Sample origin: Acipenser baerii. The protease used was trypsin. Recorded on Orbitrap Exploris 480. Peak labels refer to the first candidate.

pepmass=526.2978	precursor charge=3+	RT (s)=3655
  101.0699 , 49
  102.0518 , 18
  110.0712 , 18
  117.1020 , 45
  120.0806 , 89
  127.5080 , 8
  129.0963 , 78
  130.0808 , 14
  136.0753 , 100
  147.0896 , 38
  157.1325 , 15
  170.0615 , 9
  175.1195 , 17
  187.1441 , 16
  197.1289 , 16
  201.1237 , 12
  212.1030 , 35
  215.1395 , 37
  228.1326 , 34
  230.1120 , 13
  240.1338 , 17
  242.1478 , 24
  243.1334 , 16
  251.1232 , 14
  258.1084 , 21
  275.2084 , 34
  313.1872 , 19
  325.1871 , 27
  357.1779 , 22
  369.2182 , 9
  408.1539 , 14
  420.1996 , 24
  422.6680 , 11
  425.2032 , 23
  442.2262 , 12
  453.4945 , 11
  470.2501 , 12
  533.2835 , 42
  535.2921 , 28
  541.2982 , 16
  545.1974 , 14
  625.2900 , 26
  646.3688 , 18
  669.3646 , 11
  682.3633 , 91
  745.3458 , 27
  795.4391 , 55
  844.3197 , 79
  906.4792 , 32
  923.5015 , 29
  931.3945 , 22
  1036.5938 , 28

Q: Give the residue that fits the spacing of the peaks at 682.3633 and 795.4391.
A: With a residue mass of 113.0841, leucine or isoleucine (L/I) matches the gap of 113.0758.

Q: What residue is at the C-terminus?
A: That is lysine (K).

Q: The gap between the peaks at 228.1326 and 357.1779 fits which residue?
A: Gap of 129.0453 observed, consistent with residue mass 129.0426 for glutamate (E).

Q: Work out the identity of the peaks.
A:
  101.0699 imm Q
  120.0806 imm F
  228.1326 b2
  275.2084 y2
  313.1872 internal ALQ
  357.1779 b3
  535.2921 y4
  541.2982 b5
  682.3633 y5
  795.4391 y6
  906.4792 y7-NH3
  923.5015 y7
  1036.5938 y8

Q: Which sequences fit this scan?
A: VQEIALQIFMEKK [99%]

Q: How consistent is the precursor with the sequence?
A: The m/z should be 526.2971 in theory, so the error is +1.3 ppm.

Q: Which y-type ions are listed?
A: y2, y4, y5, y6, y7 and y8.